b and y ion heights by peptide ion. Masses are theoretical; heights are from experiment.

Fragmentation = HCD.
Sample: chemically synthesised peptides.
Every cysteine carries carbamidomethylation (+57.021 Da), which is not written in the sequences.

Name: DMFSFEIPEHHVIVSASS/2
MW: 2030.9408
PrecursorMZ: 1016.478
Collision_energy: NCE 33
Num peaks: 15
106.050 8 y1
193.082 27 y2
247.075 100 b2
394.143 51 b3
481.175 24 b4
628.244 12 b5
685.795 20 b11²⁺
735.330 31 b12²⁺
757.286 38 b6
791.872 28 b13²⁺
799.431 18 y8
936.490 20 y9
1162.585 78 y11
1275.669 19 y12
1370.583 15 b11

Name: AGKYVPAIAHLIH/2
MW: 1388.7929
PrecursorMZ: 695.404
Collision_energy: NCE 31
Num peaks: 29
129.066 1 b2
156.077 43 y1
257.161 23 b3
269.161 10 y2
382.245 5 y3
420.224 54 b4
436.255 4 b9²⁺
436.261 4 y8²⁺
485.795 1 y9²⁺
504.785 10 b10²⁺
519.293 73 b5
519.304 73 y4
561.327 8 b11²⁺
590.341 10 y5
616.345 2 b6
617.869 2 b12²⁺
631.374 3 y11²⁺
659.885 1 y12²⁺
687.382 1 b7
703.425 4 y6
774.462 3 y7
800.466 3 b8
871.504 100 b9
871.515 100 y8
970.583 18 y9
1008.562 2 b10
1121.647 5 b11
1133.647 11 y10
1234.731 8 b12

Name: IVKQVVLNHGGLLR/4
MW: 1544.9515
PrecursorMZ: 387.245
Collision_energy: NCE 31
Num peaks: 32
175.119 28 y1
201.147 2 y3²⁺
213.160 14 b2
235.160 1 b4²⁺
258.169 1 y5²⁺
284.694 2 b5²⁺
288.203 8 y2
293.843 1 y8³⁺
326.698 72 y6²⁺
341.255 3 b3
344.550 1 b9³⁺
383.720 39 y7²⁺
401.287 4 y3
402.575 1 y11³⁺
420.259 1 b12³⁺
440.262 57 y8²⁺
445.274 25 y12³⁺
458.309 19 y4
469.313 19 b4
478.296 8 y13³⁺
489.796 38 y9²⁺
515.330 100 y5
539.330 24 y10²⁺
568.382 13 b5
573.343 1 b11²⁺
603.359 16 y11²⁺
652.389 32 y6
667.407 5 y12²⁺
766.432 24 y7
879.516 15 y8
978.584 11 y9
1077.653 2 y10

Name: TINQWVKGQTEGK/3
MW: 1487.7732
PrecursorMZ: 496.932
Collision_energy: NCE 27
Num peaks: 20
147.113 1 y1
204.134 5 y2
215.139 9 b2
329.182 1 b3
333.177 1 y3
374.203 3 y7²⁺
423.738 2 y8²⁺
434.225 1 y4
457.241 1 b4
516.777 6 y9²⁺
562.283 1 y5
580.807 5 y10²⁺
619.305 7 y6
637.828 100 y11²⁺
643.320 2 b5
671.841 1 b12²⁺
694.370 8 y12²⁺
747.400 6 y7
846.468 4 y8
1032.547 5 y9

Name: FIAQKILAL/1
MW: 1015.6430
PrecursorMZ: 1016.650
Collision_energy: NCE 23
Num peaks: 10
261.160 4 b2
332.197 2 b3
460.255 12 b4
557.402 5 y5
588.350 20 b5
685.461 5 y6
701.434 71 b6
756.498 6 y7
814.519 82 b7
885.556 100 b8

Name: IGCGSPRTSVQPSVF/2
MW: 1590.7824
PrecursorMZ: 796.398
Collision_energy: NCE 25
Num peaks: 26
166.086 2 y1
171.113 1 b2
265.155 11 y2
331.143 5 b3
352.187 1 y3
388.165 1 b4
449.239 81 y4
475.197 4 b5
508.253 1 b10²⁺
572.282 30 b11²⁺
577.298 7 y5
620.809 9 b12²⁺
664.325 28 b13²⁺
711.346 2 y13²⁺
713.859 29 b14²⁺
728.351 1 b7
739.856 2 y14²⁺
829.398 1 b8
916.431 2 b9
1015.499 18 b10
1117.600 10 y10
1143.557 100 b11
1204.632 1 y11
1261.654 4 y12
1327.642 5 b13
1426.711 1 b14

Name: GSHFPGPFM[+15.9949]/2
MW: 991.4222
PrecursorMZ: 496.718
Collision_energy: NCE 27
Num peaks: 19
145.061 1 b2
166.053 100 y1
263.624 1 b5²⁺
282.120 28 b3
292.135 1 b6²⁺
313.122 25 y2
340.661 25 b7²⁺
410.174 23 y3
414.195 11 b8²⁺
424.692 1 y7²⁺
429.188 53 b4
467.196 10 y4
526.241 7 b5
564.249 26 y5
583.262 32 b6
680.315 11 b7
711.317 5 y6
827.383 46 b8
848.376 1 y7

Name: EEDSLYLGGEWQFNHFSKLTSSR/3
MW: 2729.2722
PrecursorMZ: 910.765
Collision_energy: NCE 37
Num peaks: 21
175.119 45 y1
259.092 30 b2
349.183 28 y3
374.119 20 b3
450.231 56 y4
461.151 14 b4
563.315 39 y5
574.235 11 b5
691.410 32 y6
726.373 11 y12²⁺
778.442 83 y7
819.413 33 y13²⁺
912.445 24 y15²⁺
925.510 100 y8
940.956 56 y16²⁺
997.498 36 y17²⁺
1062.569 71 y9
1079.029 17 y18²⁺
1176.612 78 y10
1323.680 68 y11
1451.739 27 y12

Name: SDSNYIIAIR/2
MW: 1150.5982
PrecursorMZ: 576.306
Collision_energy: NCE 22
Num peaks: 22
175.119 27 y1
203.066 41 b2
288.203 17 y2
290.098 12 b3
293.208 1 y5²⁺
359.240 67 y3
374.739 2 y6²⁺
404.141 14 b4
431.761 2 y7²⁺
472.324 98 y4
475.277 16 y8²⁺
532.790 2 y9²⁺
567.205 36 b5
585.408 100 y5
680.289 12 b6
748.472 33 y6
793.373 5 b7
862.515 13 y7
864.410 4 b8
949.547 22 y8
977.494 2 b9
1064.573 1 y9

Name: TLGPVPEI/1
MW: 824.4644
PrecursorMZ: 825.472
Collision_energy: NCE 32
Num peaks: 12
132.102 1 y1
215.139 6 b2
261.145 5 y2
272.160 6 b3
358.197 100 y3
369.213 4 b4
457.266 2 y4
468.282 12 b5
554.318 2 y5
565.334 1 b6
611.340 3 y6
694.377 1 b7

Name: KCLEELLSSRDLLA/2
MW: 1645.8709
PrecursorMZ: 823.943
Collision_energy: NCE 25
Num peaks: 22
203.139 3 y2
289.133 10 b2
402.217 5 b3
531.260 5 b4
587.351 4 y5
608.821 4 b10²⁺
660.302 7 b5
666.335 17 b11²⁺
674.383 7 y6
722.877 45 b12²⁺
759.895 3 y13²⁺
761.415 26 y7
773.386 11 b6
779.419 100 b13²⁺
874.499 19 y8
886.470 12 b7
973.502 3 b8
987.583 13 y9
1116.626 10 y10
1245.668 9 y11
1358.753 10 y12
1518.783 6 y13

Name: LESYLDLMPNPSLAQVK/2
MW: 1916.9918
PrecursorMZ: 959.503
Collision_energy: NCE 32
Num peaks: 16
147.113 18 y1
243.134 22 b2
246.181 8 y2
330.166 15 b3
374.240 8 y3
445.277 16 y4
493.229 6 b4
558.361 6 y5
721.340 10 b6
742.446 30 y7
856.489 6 y8
953.541 100 y9
1084.582 28 y10
1197.666 12 y11
1312.693 17 y12
1425.777 10 y13

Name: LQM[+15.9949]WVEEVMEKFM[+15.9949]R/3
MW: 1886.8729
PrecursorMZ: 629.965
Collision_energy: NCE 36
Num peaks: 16
175.119 87 y1
242.150 100 b2
389.185 18 b3
429.204 32 y6²⁺
469.223 52 y3
478.738 18 y7²⁺
597.318 54 y4
607.781 46 y9²⁺
657.315 50 y10²⁺
726.360 51 y5
857.388 90 b13²⁺
857.401 90 y6
956.469 18 y7
1085.512 39 y8
1214.554 47 y9
1313.623 11 y10

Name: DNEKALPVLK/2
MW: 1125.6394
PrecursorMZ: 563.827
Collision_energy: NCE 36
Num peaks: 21
147.113 85 y1
230.077 49 b2
260.197 81 y2
336.172 1 b6²⁺
359.120 20 b3
359.265 5 y3
384.698 12 b7²⁺
384.771 6 y7²⁺
449.292 3 y8²⁺
456.318 100 y4
487.215 12 b4
506.314 9 y9²⁺
558.252 41 b5
569.402 24 y5
640.439 59 y6
671.336 81 b6
768.389 7 b7
768.534 33 y7
867.457 35 b8
897.577 12 y8
980.541 4 b9